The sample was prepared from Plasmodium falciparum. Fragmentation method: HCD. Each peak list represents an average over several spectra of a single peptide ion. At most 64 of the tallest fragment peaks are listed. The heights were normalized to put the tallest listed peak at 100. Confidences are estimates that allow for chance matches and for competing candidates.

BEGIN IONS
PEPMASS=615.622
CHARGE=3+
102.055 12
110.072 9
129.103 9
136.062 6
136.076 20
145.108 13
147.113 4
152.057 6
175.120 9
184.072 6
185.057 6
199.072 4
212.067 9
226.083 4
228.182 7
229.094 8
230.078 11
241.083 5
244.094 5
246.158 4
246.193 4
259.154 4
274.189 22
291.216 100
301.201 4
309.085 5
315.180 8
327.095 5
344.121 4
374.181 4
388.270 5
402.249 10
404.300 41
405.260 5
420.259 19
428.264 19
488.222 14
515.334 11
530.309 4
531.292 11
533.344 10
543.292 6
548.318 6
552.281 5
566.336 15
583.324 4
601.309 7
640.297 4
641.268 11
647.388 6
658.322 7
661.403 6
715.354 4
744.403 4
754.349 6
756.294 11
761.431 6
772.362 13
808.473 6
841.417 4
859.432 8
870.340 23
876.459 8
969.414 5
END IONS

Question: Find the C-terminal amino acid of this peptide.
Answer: Residue: lysine (K).

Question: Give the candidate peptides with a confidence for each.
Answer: (+144.10)-TS(+79.97)IDDNVDNNEIK(+144.10) 0.98

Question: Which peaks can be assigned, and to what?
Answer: E immonium at 102.055; intact tag at 145.108; int(NE-H2O) at 226.083; int(NN) at 229.094; int(DN) at 230.078; int(NE) at 244.094; b(1) at 246.158; y(1)-NH3 at 274.189; y(1) at 291.216; b(2)-H3PO4 at 315.180; int(DNN) at 344.121; y(2) at 404.300; b(3)-H3PO4 at 428.264; y(3)-H2O at 515.334; y(3) at 533.344; b(4)-H3PO4 at 543.292; b(4) at 641.268; y(4) at 647.388; b(5)-H3PO4 at 658.322; y(5)-NH3 at 744.403; b(5) at 756.294; y(5) at 761.431; b(6)-H3PO4 at 772.362; y(6)-NH3 at 859.432; b(6) at 870.340; y(6) at 876.459; b(7) at 969.414

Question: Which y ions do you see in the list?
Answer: y1, y2, y3, y4, y5 and y6.

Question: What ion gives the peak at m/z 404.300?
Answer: m/z 404.300 = y(2); the last 2 residues (IK), charge 1+.

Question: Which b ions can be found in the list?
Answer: b1, b4, b5, b6 and b7.